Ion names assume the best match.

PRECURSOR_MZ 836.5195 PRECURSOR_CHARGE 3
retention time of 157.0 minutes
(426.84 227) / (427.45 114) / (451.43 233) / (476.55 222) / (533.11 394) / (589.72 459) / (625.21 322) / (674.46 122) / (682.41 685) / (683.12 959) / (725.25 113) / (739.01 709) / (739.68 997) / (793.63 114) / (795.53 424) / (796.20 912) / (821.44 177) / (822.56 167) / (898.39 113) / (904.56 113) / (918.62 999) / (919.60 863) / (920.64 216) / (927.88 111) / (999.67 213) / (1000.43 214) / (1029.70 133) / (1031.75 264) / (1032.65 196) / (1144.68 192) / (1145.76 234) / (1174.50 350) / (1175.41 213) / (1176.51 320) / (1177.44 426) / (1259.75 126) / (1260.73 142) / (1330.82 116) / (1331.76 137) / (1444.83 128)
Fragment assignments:
- 451.43: y3
- 821.44: y7
- 918.62: y8
- 1031.75: y9
- 1144.68: y10
- 1259.75: y11
- 1330.82: y12
- 426.84: b2 2+
- 476.55: b3 2+
- 533.11: b4 2+
- 589.72: b5 2+
- 625.21: b6 2+
- 682.41: b7 2+
- 739.01: b8 2+
- 795.53: b9 2+
- 1032.65: y9 isotope
Best hit: [TMTpro]-K[TMTpro]DVILADLLPSLAVYLR [secure]
Modified residues: a TMTpro tag on the N-terminus and a TMTpro tag on K1 | Formula: C105[13C]14H201N23[15N]4O30 | Theoretical neutral mass: 2506.5384 Da | Precursor mass error: -0.7 ppm | Share of listed intensity explained: 44% | Bond coverage: 10 of 16 | Protein: Dehydrogenase/reductase SDR family member 7B (DHRS7B, Q6IAN0) | Position in protein: 285-301 | Protein's organism: Homo sapiens | Measured neutral mass: 2506.537 Da | Stretches of unproven order: K1-D2, S11-V14, Y15-R17

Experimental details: This one is from Homo sapiens. Digest: trypsin. Acquisition details: instrument Orbitrap Fusion Lumos, fragmentation CID. Fragment tolerance: 0.5 m/z.